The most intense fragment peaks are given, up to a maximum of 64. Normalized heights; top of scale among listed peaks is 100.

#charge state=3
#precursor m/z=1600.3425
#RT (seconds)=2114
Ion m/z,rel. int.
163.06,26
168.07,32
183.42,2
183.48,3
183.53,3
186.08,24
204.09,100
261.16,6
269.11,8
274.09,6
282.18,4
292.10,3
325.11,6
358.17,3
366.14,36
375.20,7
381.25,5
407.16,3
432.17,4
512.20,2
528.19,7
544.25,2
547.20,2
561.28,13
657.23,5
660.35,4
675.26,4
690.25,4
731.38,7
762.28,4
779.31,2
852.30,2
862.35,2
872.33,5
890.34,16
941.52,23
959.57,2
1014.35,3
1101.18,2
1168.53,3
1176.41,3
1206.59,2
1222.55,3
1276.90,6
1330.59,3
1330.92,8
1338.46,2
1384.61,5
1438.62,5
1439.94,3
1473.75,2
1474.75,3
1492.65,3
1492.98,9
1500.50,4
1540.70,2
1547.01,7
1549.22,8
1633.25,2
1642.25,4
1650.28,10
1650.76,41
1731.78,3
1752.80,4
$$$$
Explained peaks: no assignments
What it could be: not identified

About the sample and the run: Proteolytic enzyme: trypsin. Fragmentation method: HCD.